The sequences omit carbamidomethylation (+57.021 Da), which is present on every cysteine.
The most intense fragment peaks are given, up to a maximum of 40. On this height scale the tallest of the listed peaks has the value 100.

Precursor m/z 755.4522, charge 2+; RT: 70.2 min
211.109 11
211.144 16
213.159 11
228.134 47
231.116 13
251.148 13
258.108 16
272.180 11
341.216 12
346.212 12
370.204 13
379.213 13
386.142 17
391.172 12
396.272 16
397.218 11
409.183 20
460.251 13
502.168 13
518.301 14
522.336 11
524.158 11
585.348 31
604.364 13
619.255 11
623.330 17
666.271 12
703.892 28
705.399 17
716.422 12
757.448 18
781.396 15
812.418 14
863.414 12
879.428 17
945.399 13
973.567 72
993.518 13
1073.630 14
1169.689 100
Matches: {"INIPVGSLLSLVER": "90%"}
Mods: none
Elemental formula: C68H120N18O20
Matched intensity: 36%
Bond coverage: 3 of 13
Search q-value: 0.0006
Neutral mass: 1508.890 Da
Identified fragments: {"211.11": "b2-NH3+", "228.13": "b2+", "341.22": "b3+", "585.35": "y11++", "973.57": "y9+", "1169.69": "y11+"}

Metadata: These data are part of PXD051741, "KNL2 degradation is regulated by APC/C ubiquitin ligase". organism=Arabidopsis thaliana. Recorded for this sample: extract: IgG bead affinity purification, in-gel tryptic digest. Cleaved with trypsin. What were the spectra measured on? maXis.